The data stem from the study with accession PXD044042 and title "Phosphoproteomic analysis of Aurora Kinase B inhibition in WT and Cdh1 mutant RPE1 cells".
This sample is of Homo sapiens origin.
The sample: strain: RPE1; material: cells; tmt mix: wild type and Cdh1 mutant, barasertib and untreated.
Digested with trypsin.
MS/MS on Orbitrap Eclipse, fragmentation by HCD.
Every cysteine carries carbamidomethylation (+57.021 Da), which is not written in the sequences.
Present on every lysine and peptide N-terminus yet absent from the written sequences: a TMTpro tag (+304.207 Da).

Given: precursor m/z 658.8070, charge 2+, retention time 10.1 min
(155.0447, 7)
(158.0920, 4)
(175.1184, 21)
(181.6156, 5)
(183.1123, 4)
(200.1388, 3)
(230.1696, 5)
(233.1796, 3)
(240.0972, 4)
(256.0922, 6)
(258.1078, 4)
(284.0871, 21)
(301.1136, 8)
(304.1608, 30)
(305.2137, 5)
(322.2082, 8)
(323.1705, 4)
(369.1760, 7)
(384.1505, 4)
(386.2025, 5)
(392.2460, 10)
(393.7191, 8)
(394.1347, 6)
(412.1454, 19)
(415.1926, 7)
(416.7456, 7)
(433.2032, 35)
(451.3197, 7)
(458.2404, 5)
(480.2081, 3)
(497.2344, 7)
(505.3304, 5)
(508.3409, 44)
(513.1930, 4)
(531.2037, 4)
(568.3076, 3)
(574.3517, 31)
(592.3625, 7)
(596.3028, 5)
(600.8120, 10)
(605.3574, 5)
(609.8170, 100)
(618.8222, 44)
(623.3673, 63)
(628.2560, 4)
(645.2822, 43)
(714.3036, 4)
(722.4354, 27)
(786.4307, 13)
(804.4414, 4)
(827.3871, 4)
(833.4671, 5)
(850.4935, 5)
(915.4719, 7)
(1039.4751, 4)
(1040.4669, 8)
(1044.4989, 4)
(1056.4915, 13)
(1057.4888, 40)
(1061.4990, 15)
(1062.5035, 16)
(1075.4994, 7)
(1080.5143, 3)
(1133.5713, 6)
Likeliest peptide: SLS[Phospho]PDEER
Match confidence: 0.99
Elemental formula: C45[13C]7H87N12[15N]2O23P | Backbone bonds with an ion: 6 of 7 | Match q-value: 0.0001 | Source protein: Telomere-associated protein RIF1 (RIF1, Q5UIP0) | Location: 2391-2398 | Protein's organism: Homo sapiens | Observed mass: 1315.599 Da | Order taken from the database: P4-D5
Annotation:
158.0920 → y1-NH3
175.1184 → y1
304.1608 → y2
305.2137 → cleaved tag
392.2460 → b1
415.1926 → y3-H2O
433.2032 → y3
505.3304 → b2
531.2037 → y4-NH3
574.3517 → b3-H3PO4
609.8170 → prec-H3PO4 2+
628.2560 → y5-NH3
645.2822 → y5
714.3036 → y6-H3PO4
786.4307 → b5-H3PO4
827.3871 → y7-H3PO4
915.4719 → b6-H3PO4